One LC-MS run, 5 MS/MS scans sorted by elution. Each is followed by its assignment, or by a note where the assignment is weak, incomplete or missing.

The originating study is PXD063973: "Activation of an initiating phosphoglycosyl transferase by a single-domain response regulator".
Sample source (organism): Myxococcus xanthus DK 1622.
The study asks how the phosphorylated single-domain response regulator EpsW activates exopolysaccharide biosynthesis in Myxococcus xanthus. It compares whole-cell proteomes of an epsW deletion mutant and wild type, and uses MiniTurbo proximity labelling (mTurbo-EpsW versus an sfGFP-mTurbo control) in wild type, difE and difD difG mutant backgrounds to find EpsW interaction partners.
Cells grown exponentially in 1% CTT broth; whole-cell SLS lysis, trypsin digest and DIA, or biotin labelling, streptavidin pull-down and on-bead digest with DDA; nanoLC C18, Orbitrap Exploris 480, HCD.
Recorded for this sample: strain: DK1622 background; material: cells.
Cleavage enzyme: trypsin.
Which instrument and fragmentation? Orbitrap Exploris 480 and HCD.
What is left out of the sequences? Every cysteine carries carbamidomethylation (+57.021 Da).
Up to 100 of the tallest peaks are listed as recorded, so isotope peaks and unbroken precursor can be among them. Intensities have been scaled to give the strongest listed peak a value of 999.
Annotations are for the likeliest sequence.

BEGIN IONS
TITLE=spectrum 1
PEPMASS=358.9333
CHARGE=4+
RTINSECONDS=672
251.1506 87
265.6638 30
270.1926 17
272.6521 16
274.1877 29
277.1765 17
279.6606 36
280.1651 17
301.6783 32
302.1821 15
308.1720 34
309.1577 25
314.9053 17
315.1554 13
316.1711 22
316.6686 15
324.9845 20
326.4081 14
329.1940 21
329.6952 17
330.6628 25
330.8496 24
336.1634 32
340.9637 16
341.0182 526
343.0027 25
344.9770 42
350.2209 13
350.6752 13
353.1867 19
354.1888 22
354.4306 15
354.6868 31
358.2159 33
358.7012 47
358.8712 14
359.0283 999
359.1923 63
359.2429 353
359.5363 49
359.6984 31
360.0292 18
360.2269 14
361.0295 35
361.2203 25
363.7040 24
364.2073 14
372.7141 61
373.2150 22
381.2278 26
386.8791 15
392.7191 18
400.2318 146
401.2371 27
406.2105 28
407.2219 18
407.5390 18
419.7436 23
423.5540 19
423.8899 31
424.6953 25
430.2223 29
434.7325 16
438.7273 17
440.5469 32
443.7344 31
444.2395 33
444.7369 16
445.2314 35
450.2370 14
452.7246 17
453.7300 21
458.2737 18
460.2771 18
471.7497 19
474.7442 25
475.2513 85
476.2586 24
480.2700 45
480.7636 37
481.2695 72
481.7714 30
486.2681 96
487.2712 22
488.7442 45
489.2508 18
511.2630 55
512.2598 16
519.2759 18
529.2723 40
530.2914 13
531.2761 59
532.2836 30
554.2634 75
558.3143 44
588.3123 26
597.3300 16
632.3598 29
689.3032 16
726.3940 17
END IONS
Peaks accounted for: y2 274.1877 | y4 400.2318 | y5 529.2723 | y6 689.3032 | y12³⁺ 440.5469 | y12⁴⁺ 330.6628 | b2 251.1506 | b3 350.2209 | b5 558.3143 | b5²⁺ 279.6606 | b6²⁺ 329.1940 | b7²⁺ 372.7141 | b8²⁺ 452.7246 | y5-H2O 511.2630 | b7-H2O²⁺ 363.7040 | prec-H2O⁴⁺ 354.4306 | int. HVA 308.1720 | int. HVAH 445.2314 | b5²⁺ iso1 280.1651 | b6²⁺ iso1 329.6952 | b7-H2O²⁺ iso1 364.2073 | b7²⁺ iso1 373.2150 | y4 iso1 401.2371
Top hit: LHVAHVSCEGS[Dehydrated]VR
How sure: possible, 55%
Lower-ranked matches: LHVAHVSCE[Dehydrated]GSVR (unlikely, 25%); something else (unlikely, 20%)
Localization is not certain.

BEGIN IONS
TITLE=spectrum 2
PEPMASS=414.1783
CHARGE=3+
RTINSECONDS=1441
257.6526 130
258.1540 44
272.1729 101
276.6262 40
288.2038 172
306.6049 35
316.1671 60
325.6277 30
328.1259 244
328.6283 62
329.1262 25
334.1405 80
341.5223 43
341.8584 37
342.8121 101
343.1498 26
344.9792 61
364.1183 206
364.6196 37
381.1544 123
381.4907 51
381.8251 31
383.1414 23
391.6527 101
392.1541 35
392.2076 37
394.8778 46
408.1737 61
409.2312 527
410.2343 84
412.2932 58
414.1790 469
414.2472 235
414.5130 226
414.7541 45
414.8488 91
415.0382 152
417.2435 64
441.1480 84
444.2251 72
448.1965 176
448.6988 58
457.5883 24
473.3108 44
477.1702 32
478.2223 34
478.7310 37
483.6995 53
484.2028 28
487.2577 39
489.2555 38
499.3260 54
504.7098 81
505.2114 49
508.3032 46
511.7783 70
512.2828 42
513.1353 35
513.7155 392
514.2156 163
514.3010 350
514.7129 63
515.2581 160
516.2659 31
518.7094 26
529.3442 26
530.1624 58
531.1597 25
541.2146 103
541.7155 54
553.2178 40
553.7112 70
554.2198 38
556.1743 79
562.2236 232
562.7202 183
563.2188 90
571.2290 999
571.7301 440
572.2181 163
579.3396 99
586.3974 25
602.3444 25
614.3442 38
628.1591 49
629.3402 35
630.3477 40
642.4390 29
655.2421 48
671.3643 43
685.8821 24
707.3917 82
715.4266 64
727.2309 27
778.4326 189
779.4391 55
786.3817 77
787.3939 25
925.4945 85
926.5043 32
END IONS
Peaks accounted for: y2 288.2038 | y3 417.2435 | y4 514.3010 | y4²⁺ 257.6526 | y5²⁺ 334.1405 | y6²⁺ 391.6527 | y7²⁺ 448.1965 | y8²⁺ 513.7155 | y8³⁺ 342.8121 | y9²⁺ 571.2290 | y9³⁺ 381.1544 | b6 727.2309 | y5-NH3²⁺ 325.6277 | y6-NH3²⁺ 383.1414 | y8-H2O²⁺ 504.7098 | y9-H2O²⁺ 562.2236 | prec-H2O³⁺ 408.1737 | prec³⁺ 414.1790 | int. MLDD[Cation:Ca] 513.1353 | y4²⁺ iso1 258.1540 | y8³⁺ iso1 343.1498 | y9³⁺ iso1 381.4907 | y9³⁺ iso2 381.8251 | y6²⁺ iso1 392.1541 | prec³⁺ iso1 414.5130 | prec³⁺ iso2 414.8488 | y7²⁺ iso1 448.6988 | y8-H2O²⁺ iso1 505.2114 | y8²⁺ iso1 514.2156 | y8²⁺ iso2 514.7129 | y9-H2O²⁺ iso1 562.7202 | y9-H2O²⁺ iso2 563.2188 | y9²⁺ iso1 571.7301
Top hit: VDMLDDPELR plus a calcium ion in place of two protons (+37.947 Da), site not determined
How sure: probable, 90%

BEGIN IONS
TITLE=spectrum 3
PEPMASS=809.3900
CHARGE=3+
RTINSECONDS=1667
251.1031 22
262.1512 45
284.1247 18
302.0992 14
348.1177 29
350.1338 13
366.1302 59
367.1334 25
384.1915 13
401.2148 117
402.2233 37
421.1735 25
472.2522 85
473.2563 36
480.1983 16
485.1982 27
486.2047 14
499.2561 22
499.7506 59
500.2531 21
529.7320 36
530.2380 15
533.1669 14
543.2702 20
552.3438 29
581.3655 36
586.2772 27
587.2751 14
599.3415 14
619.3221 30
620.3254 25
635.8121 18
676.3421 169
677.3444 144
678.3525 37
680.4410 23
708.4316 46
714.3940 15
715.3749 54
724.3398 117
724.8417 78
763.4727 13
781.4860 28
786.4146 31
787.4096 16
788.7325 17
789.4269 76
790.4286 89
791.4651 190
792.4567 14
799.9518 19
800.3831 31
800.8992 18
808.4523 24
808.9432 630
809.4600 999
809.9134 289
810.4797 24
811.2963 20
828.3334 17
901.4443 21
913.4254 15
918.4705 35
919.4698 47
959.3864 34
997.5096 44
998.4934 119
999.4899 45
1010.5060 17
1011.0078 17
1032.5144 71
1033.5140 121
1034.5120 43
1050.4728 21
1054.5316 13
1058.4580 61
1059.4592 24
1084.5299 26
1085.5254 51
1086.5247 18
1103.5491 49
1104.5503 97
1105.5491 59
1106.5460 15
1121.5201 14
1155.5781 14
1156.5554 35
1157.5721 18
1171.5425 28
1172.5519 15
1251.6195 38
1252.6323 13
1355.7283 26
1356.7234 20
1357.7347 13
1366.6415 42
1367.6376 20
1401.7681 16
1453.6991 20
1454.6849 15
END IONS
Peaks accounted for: y7 715.3749 | y8 786.4146 | y9 901.4443 | y10 998.4934 | y10²⁺ 499.7506 | y11 1085.5254 | y11²⁺ 543.2702 | y12 1156.5554 | b3 302.0992 | b5 533.1669 | b9 959.3864 | b10 1058.4580 | b11 1171.5425 | y13-H2O²⁺ 619.3221 | y14-NH3²⁺ 676.3421 | y16-H2O²⁺ 789.4269 | int. PDA 284.1247 | y10²⁺ iso1 500.2531 | y10 iso1 999.4899 | b10 iso1 1059.4592 | y11 iso1 1086.5247 | b11 iso1 1172.5519
Top hit: ADDACGQLQVIVASPDAPTN[Deamidated]GLGR
How sure: probable, 90%
Residues whose order the peaks leave open: A1-D3, A4-C5, G6-Q9, P18-R24

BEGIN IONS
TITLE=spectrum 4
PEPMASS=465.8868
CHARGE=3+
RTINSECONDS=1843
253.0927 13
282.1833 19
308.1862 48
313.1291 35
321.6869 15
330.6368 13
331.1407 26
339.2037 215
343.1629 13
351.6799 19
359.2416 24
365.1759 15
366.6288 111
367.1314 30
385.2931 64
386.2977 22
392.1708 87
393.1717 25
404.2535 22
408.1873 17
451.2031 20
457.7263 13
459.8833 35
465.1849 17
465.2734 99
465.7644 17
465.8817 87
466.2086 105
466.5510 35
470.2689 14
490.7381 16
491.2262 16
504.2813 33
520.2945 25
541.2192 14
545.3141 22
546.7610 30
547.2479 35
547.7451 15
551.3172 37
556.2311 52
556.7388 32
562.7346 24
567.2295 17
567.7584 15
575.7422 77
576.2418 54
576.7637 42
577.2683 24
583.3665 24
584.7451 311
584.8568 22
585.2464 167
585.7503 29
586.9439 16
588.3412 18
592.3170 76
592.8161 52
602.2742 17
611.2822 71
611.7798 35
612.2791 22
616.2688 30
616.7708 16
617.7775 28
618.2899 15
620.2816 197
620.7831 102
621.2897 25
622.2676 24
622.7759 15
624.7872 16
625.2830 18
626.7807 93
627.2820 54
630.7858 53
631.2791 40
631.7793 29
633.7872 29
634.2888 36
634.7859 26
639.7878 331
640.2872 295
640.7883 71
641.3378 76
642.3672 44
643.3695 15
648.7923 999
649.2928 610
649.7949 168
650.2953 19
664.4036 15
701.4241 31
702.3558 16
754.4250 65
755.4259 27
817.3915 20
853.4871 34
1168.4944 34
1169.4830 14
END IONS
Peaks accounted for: y4 404.2535 | y5 551.3172 | y6 664.4036 | y7 817.3915 | y10²⁺ 576.7637 | y11²⁺ 620.2816 | y12²⁺ 648.7923 | y10-H2O²⁺ 567.7584 | y11-H2O²⁺ 611.2822 | y12-H2O²⁺ 639.7878 | prec-H2O³⁺ 459.8833 | y10²⁺ iso1 577.2683 | y11-H2O²⁺ iso1 611.7798 | y11-H2O²⁺ iso2 612.2791 | y11²⁺ iso1 620.7831 | y11²⁺ iso2 621.2897 | y12-H2O²⁺ iso1 640.2872 | y12-H2O²⁺ iso2 640.7883 | y12²⁺ iso1 649.2928 | y12²⁺ iso2 649.7949 | y12²⁺ iso3 650.2953
Top hit: VGSATYDLFSLGK + a calcium ion in place of two protons (+37.947 Da) (site open)
How sure: probable, 90%

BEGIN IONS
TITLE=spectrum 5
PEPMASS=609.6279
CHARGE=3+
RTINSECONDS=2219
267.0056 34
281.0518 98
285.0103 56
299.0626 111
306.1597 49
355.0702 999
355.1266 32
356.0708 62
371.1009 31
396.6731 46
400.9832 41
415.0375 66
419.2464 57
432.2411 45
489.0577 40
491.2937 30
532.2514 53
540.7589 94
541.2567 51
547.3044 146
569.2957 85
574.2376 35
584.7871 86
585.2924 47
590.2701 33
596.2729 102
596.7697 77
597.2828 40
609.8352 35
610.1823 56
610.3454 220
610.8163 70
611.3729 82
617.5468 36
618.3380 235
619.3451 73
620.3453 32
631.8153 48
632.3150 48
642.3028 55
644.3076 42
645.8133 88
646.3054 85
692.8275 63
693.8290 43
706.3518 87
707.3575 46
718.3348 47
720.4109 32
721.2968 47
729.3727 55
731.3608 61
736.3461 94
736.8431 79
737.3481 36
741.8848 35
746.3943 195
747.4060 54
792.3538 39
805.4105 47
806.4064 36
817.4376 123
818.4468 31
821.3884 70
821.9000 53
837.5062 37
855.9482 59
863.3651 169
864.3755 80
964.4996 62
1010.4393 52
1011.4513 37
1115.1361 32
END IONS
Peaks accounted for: y2 306.1597 | y3 419.2464 | y4 547.3044 | y5 618.3380 | y6 746.3943 | y7 817.4376 | y8 964.4996 | b6 721.2968 | b8 863.3651 | b9 1010.4393 | y6-NH3 729.3727 | y5 iso1 619.3451 | y5 iso2 620.3453 | y7 iso1 818.4468 | b8 iso1 864.3755 | b9 iso1 1011.4513
Top hit: FN[Deamidated]AQQMAAFAQAQLMR
How sure: likely, 80%
Lower-ranked matches: FNAQQ[Deamidated]MAAFAQAQLMR (unlikely, 5%); FNAQ[Deamidated]QMAAFAQAQLMR (unlikely, 5%)
Localization is not certain.